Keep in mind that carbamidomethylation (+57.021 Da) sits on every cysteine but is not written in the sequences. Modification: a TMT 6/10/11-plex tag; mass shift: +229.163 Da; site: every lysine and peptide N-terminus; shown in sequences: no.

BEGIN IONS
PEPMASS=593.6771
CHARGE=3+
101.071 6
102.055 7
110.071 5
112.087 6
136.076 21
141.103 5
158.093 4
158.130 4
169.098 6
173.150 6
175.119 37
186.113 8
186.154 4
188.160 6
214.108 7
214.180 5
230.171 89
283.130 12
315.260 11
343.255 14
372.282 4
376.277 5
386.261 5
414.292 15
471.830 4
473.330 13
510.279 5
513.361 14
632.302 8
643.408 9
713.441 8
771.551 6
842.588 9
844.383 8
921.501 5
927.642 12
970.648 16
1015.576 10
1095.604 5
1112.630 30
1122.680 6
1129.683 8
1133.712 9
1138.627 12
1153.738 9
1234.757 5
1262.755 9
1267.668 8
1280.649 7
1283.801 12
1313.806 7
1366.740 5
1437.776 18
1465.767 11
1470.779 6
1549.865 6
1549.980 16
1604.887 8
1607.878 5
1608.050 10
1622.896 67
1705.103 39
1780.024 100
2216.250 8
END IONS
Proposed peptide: IAVEAQNKYER
Posterior probability: 0.99
Molecular formula: C73[13C]8H133N19[15N]2O23 | Monoisotopic mass: 1778.0092 Da | Error: +0.1 ppm | Explained intensity: 28% | From protein: Nucleoprotein TPR (TPR, P12270) | Taxon: Homo sapiens
Ions assigned:
immonium Q	101.07
immonium E	102.06
immonium R-NH3	112.09
immonium Y	136.08
y1-NH3	158.09
y1	175.12
tag ion	230.17
a1	315.26
b1	343.26
b2	414.29
b3	513.36
b5	713.44
y5-NH3	921.50

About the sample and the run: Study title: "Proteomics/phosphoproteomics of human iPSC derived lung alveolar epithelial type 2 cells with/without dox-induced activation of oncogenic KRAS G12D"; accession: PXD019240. Sample origin: Homo sapiens. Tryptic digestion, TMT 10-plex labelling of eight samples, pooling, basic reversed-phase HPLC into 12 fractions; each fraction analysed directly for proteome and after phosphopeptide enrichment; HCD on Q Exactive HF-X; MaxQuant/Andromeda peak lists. Experimental condition: strain: iPSC line with NKX2-1 GFP and SFTPC tdTomato reporters; material: iPSC-derived alveolar epithelial type 2 cells; genotype: doxycycline-inducible KRAS G12D in AAVS1; extract: whole proteome; tmt mix: doxycycline vs vehicle. Proteins were digested with trypsin. For these measurements the instrument was Q Exactive HF-X. Fragment m/z values are singly charged equivalents where a charge could be assigned, and as recorded otherwise.